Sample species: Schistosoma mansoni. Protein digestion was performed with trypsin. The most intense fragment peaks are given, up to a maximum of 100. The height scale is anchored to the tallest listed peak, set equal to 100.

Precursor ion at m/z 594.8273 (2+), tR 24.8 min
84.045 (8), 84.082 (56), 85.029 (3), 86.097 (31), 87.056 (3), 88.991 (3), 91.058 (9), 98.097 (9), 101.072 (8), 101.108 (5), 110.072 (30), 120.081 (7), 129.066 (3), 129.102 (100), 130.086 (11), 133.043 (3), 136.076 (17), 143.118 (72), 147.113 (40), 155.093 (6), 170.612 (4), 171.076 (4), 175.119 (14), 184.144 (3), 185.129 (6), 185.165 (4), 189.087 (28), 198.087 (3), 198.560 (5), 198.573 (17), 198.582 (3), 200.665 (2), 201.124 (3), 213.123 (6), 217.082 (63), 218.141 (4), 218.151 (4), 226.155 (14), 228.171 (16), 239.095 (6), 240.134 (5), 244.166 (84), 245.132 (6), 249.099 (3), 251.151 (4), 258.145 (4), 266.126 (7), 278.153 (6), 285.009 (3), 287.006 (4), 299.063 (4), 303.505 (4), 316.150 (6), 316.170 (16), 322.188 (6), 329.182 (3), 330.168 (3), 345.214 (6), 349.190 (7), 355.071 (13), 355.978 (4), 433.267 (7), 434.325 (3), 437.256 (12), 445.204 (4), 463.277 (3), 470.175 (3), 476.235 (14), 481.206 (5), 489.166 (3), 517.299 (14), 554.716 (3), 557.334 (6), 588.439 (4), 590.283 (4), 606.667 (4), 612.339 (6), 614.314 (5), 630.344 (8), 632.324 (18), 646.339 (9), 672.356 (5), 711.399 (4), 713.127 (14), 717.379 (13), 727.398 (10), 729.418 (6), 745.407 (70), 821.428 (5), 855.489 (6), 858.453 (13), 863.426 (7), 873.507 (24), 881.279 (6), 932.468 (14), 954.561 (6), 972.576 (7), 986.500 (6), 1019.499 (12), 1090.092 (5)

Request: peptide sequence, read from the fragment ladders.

Precursor: m/z 594.8273; charge: 2+; neutral mass: 1187.640 Da.

For the y series, read from the C-terminus and start from water plus a proton (19.018):
y1 147.113: +128.095 = K
y2 244.166: +97.053 = P
y3 345.214: +101.048 = T
y5 517.299: +172.085 = tentatively A + T, order unknown
y6 632.324: +115.025 = D
y7 745.407: +113.083 = L/I
y8 873.507: +128.100 = K
y9 972.576: +99.069 = V
From the last y ion up to MH+: 216.07 = tentatively D + T, or E + S, order unknown

With a proton (1.007) as the starting point, the b ladder from the N-terminus reads:
b2 217.082: +216.075 = tentatively D + T, or E + S, order unknown
b3 316.150: +99.068 = V
b5 557.334: +241.184 = tentatively K + L/I, order unknown
b6 672.356: +115.022 = D

That gives <216.075>VKLD<172.085>TPK; these steps do not settle the rest. L = Leu or Ile.

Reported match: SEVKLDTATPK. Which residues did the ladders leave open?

Gap 216.075 -> SE (216.075)
Gap 172.085 -> TA (172.085)
Calculated mass 1187.640 Da; observed 1187.640 Da.

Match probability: 99%
Matched peaks: immonium E-H2O 84.045; immonium K-NH3 84.082; immonium L/I 86.097; immonium K 101.108; y1-H2O 129.102; y1-NH3 130.086; y1 147.113; a2 189.087; b2 217.082; y2-H2O 226.155; y2 244.166; b3 316.150; LDT internal 330.168; y3 345.214; y8²⁺ 437.256; y5 517.299; b5 557.334; y6-H2O 614.314; y6 632.324; b6 672.356; y7-H2O 727.398; y7 745.407; y8-H2O 855.489; y8 873.507; y9-H2O 954.561; y9 972.576